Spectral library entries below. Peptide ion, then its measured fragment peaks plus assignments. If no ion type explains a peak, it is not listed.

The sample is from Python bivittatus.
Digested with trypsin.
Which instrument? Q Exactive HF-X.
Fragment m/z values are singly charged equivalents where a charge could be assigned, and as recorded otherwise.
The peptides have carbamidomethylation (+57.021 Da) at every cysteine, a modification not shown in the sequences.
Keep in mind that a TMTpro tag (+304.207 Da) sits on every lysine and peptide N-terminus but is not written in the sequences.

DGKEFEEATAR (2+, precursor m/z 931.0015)
175.1188 7 y1
246.1559 1 y2
305.2141 1 cleaved tag
418.2406 6 y4
420.2412 6 b1
547.2834 5 y5
823.3944 4 y7
921.9957 3 parent-H2O²⁺
952.4357 1 y8
1038.6074 1 b4
1314.7202 2 b6
1441.7596 25 y10
1514.7982 2 b8
1615.8448 2 b9
1860.9923 100 parent
Reliability: 0.99

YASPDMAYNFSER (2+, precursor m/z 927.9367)
112.0872 3 imm(R-NH3)
136.0758 9 imm(Y)
158.0923 4 y1-NH3
175.1190 31 y1
305.2144 19 cleaved tag
374.1664 3 y3-NH3
391.1939 4 y3
440.2827 21 a1
468.2779 41 b1
511.3204 4 a2
538.2643 6 y4
539.3152 28 b2
598.3523 6 a3
608.3361 4 b3-H2O
626.3471 27 b3
635.2781 7 y5-NH3
652.3053 5 y5
815.3681 4 y6
816.3708 4 y6 13C
838.4271 31 b5
886.4045 7 y7
969.4680 11 b6
1017.4457 100 y8
1040.5046 22 b7
1115.4500 4 y9-NH3
1203.5697 7 b8
1212.5024 3 y10-NH3
1229.5251 41 y10
1299.5388 3 y11-NH3
1316.5566 21 y11
Reliability: 0.99

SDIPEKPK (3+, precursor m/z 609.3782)
305.2144 36 cleaved tag
392.2482 16 b1
451.3204 31 y1
507.2740 98 b2
530.3630 7 y2-H2O
548.3734 100 y2
592.3635 8 a3
620.3584 48 b3
659.4055 14 internal PEK
772.4896 5 internal IPEK
846.4508 13 b5
980.6745 13 y3
1206.7714 68 y5
1250.7605 7 a6
1278.7555 27 b6
1319.8599 17 y6
1434.8845 4 y7
1826.1218 93 parent
Reliability: 0.99

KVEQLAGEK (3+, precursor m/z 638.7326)
305.2143 60 cleaved tag
451.3201 100 y1
580.3619 11 y2
708.4214 60 y4
709.5210 15 a1
737.5164 40 b1
808.5903 10 a2
821.5067 24 y5
836.5847 20 b2
937.6324 9 a3
949.5567 18 y6
965.6267 66 b3
1065.6926 15 a4
1078.6025 16 y7
1093.6862 83 b4
1177.6742 18 y8
1178.7758 20 a5
1206.7695 41 b5
1463.8688 17 b8
Reliability: 0.99

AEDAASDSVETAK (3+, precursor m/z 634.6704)
159.1129 7 internal SV-CO
187.1075 5 internal SV
201.1235 6 internal VE-CO
203.0663 8 internal SD
229.1185 7 internal VE
272.0877 31 internal SDS-H2O
290.0979 5 internal SDS
305.2144 24 cleaved tag
348.2566 9 a1
376.2514 7 b1
451.3199 88 y1
505.2942 9 b2
522.3573 53 y2
620.3213 47 b3
623.4048 44 y3
691.3583 100 b4
734.4379 18 y4-H2O
752.4474 37 y4
762.3955 98 b5
831.4155 5 b6-H2O
849.4269 25 b6
851.5153 4 y5
946.4427 6 b7-H2O
964.4545 28 b7
1033.4760 56 b8-H2O
1051.4863 29 b8
Reliability: 0.99